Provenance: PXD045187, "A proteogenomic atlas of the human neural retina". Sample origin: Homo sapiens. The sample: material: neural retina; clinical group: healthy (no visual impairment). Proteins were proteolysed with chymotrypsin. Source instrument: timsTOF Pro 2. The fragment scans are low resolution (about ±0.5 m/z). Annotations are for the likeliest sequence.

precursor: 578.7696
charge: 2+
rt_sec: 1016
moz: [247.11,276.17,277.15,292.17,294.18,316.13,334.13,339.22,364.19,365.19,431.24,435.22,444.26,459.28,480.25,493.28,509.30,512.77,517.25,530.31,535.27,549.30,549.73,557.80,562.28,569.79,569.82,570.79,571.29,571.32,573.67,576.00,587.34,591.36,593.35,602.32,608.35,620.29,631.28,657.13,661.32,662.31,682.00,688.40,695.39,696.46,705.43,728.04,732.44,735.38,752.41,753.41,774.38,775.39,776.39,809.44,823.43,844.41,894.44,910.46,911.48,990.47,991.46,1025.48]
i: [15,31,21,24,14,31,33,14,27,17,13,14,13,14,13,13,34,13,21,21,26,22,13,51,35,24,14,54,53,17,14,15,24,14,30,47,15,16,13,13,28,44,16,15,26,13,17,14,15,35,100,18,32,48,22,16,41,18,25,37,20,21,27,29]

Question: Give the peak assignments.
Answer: y2 +QF (294.18), y4 +SK (509.30), y5 +V (608.35), y6 +S (695.39), y7 +G (752.41), y8 +A (823.43), y9 +S (910.46), y10 +D (1025.48), b2 +MD (247.11), b3 +S (334.13), b6 +AGS (549.30), b8 +VS (735.38), b10 +KQ (991.46), y2-18 (276.17), y5-17 (591.36), b3-18 (316.13), b5-18 (444.26), a7 (620.29), precursor-18(2+) (569.79), y6 M+1 (696.46), y7 M+1 (753.41), y9 M+1 (911.48)

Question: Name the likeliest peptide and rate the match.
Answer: MDSAGSVSKQF
Estimated confidence: very strong